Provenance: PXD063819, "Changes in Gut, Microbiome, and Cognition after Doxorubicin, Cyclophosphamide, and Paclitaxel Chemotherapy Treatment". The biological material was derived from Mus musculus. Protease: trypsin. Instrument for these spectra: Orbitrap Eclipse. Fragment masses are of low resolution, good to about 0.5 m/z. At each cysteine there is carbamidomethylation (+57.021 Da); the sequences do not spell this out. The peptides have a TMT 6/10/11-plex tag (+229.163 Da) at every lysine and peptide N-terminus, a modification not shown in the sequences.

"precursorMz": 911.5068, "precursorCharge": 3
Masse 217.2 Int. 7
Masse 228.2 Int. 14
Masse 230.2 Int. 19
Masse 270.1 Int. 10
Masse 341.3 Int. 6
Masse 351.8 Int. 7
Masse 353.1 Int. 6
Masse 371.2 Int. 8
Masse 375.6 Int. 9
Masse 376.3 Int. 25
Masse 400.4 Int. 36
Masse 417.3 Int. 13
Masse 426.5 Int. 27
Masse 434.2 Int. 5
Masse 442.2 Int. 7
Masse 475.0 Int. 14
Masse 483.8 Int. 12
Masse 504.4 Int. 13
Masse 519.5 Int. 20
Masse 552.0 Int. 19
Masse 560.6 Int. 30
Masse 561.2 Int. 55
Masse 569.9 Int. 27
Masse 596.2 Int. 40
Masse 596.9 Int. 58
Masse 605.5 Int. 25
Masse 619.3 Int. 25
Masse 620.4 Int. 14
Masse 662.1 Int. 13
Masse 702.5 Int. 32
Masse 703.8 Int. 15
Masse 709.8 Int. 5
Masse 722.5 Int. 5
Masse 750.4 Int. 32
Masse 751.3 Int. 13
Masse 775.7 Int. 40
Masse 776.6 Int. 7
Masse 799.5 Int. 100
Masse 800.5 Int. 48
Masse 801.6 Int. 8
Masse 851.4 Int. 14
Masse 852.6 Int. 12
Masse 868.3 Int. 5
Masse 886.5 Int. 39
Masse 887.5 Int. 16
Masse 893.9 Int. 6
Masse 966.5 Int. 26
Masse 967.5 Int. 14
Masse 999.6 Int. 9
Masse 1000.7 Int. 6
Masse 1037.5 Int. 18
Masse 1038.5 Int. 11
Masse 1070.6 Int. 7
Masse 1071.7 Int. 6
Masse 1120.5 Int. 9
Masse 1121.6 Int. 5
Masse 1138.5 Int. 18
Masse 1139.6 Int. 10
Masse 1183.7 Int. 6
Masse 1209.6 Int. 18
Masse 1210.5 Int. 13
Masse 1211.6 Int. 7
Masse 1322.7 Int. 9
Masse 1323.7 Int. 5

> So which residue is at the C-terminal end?
It is lysine (K).

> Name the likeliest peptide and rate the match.
GFGGAMTDATALNILALSPPTQK, confident

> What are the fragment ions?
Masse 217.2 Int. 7 unassigned
Masse 228.2 Int. 14 unassigned
Masse 230.2 Int. 19 unassigned
Masse 270.1 Int. 10 unassigned
Masse 341.3 Int. 6 unassigned
Masse 351.8 Int. 7 y4++
Masse 353.1 Int. 6 unassigned
Masse 371.2 Int. 8 unassigned
Masse 375.6 Int. 9 unassigned
Masse 376.3 Int. 25 y1
Masse 400.4 Int. 36 y5++
Masse 417.3 Int. 13 unassigned
Masse 426.5 Int. 27 b7++
Masse 434.2 Int. 5 b2
Masse 442.2 Int. 7 unassigned
Masse 475.0 Int. 14 unassigned
Masse 483.8 Int. 12 b8++
Masse 504.4 Int. 13 y2
Masse 519.5 Int. 20 b9++
Masse 552.0 Int. 19 unassigned
Masse 560.6 Int. 30 unassigned
Masse 561.2 Int. 55 unassigned
Masse 569.9 Int. 27 b10++
Masse 596.2 Int. 40 unassigned
Masse 596.9 Int. 58 unassigned
Masse 605.5 Int. 25 b11++ or y3
Masse 619.3 Int. 25 b5
Masse 620.4 Int. 14 b5 isotope
Masse 662.1 Int. 13 b12++
Masse 702.5 Int. 32 y4
Masse 703.8 Int. 15 unassigned
Masse 709.8 Int. 5 b13-H2O++
Masse 722.5 Int. 5 a6
Masse 750.4 Int. 32 b6
Masse 751.3 Int. 13 b6 isotope
Masse 775.7 Int. 40 b14++
Masse 776.6 Int. 7 unassigned
Masse 799.5 Int. 100 y5
Masse 800.5 Int. 48 y5 isotope
Masse 801.6 Int. 8 unassigned
Masse 851.4 Int. 14 b7
Masse 852.6 Int. 12 unassigned
Masse 868.3 Int. 5 unassigned
Masse 886.5 Int. 39 y6
Masse 887.5 Int. 16 y6 isotope
Masse 893.9 Int. 6 unassigned
Masse 966.5 Int. 26 b8
Masse 967.5 Int. 14 b8 isotope
Masse 999.6 Int. 9 y7
Masse 1000.7 Int. 6 y7 isotope
Masse 1037.5 Int. 18 b9
Masse 1038.5 Int. 11 b9 isotope
Masse 1070.6 Int. 7 y8
Masse 1071.7 Int. 6 y8 isotope
Masse 1120.5 Int. 9 b10-H2O
Masse 1121.6 Int. 5 unassigned
Masse 1138.5 Int. 18 b10
Masse 1139.6 Int. 10 b10 isotope
Masse 1183.7 Int. 6 y9
Masse 1209.6 Int. 18 b11
Masse 1210.5 Int. 13 b11 isotope
Masse 1211.6 Int. 7 unassigned
Masse 1322.7 Int. 9 b12
Masse 1323.7 Int. 5 b12 isotope

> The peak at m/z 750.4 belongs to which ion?
The peak at m/z 750.4 belongs to b6, i.e. the first 6 residues (GFGGAM), charge 1+.

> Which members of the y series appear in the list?
y1, y2, y4, y5, y6, y7, y8 and y9.

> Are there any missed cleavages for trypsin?
Missed cleavages: none.